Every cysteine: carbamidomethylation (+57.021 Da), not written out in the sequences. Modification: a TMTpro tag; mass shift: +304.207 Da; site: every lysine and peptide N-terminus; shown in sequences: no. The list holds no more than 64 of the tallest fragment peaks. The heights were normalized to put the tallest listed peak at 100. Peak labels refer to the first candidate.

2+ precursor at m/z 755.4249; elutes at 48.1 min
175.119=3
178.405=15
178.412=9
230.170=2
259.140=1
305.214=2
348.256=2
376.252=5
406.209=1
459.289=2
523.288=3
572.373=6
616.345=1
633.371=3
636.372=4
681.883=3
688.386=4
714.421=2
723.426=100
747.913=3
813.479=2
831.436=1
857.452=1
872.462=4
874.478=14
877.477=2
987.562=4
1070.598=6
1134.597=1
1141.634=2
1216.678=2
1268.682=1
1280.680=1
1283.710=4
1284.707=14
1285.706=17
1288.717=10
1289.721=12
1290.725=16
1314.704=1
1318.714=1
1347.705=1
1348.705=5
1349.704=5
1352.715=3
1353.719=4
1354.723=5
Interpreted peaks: y1 +R = 175.119, y5 = 633.371, y8 +PGS = 874.478, y9 +L = 987.562, y10 +M(ox) = 1134.597, b1 +A = 376.252, b2 +M(ox) = 523.288, b3 +L = 636.372, b6 +PGS = 877.477, y2-17 = 259.140, y3-17 = 406.209, y5-17 = 616.345, y8-17 = 857.452, y10-64 = 1070.598, b2-64 = 459.289, b3-64 = 572.373, b6-64 = 813.479, b9-18 = 1216.678, a1 = 348.256, parent-64(2+) = 723.426, whole tag = 305.214
Potential peptides:
* AM(ox)LPGSPLFTR - firm
Modifications: oxidation on M2 | Elemental formula: C62[13C]7H113N15[15N]2O18S | Theoretical neutral mass: 1508.8346 Da | Taxon: Homo sapiens

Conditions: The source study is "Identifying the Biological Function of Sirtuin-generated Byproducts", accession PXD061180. Taxon: Homo sapiens. Experimental condition: strain: HCT116; material: cell lysate; extract: soluble fraction after 48-58 °C heat gradient; multiplexed treatments: water control, O-acetyl-ADP-ribose, ADP-ribose, nicotinamide, NAD, AMP (1 mM each). For digestion, trypsin was used. Precursors were fragmented using HCD; instrument: Orbitrap Fusion Lumos.